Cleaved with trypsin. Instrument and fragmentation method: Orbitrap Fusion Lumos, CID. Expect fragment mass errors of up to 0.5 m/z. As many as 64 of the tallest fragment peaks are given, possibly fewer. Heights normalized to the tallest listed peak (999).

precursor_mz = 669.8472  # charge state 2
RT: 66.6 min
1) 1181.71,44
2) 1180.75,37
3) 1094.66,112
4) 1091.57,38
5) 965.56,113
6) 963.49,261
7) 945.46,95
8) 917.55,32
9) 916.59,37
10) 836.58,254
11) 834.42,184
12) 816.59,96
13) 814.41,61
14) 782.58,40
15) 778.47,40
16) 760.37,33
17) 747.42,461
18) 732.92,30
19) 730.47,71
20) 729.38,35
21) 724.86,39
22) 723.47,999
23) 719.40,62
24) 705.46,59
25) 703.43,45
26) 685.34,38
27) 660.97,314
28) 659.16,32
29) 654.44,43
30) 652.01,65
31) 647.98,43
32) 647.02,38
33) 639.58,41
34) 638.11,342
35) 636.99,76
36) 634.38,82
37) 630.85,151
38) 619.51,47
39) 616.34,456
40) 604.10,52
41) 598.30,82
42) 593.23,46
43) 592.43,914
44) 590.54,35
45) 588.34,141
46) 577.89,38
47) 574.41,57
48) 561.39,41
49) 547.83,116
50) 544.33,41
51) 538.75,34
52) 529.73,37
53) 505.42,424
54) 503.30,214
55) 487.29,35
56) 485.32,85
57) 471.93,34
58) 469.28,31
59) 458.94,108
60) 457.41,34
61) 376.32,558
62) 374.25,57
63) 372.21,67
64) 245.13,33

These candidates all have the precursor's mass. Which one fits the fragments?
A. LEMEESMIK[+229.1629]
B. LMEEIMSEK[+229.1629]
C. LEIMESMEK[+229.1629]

Choice B, LMEEIMSEK[+229.1629]. How many b and y ions does each candidate match? 7 for A, 15 for B and 8 for C.

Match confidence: very high
Peak labels: 376.32 (y1) | 505.42 (y2) | 592.43 (y3) | 723.47 (y4) | 836.58 (y5) | 965.56 (y6) | 1094.66 (y7) | 547.83 (y7(2+)) | 245.13 (b2) | 374.25 (b3) | 503.30 (b4) | 616.34 (b5) | 747.42 (b6) | 834.42 (b7) | 963.49 (b8) | 487.29 (y2-H2O) | 574.41 (y3-H2O) | 705.46 (y4-H2O) | 485.32 (b4-H2O) | 598.30 (b5-H2O) | 729.38 (b6-H2O) | 945.46 (b8-H2O) | 588.34 (a5) | 719.40 (a6) | 660.97 (precursor-H2O(2+))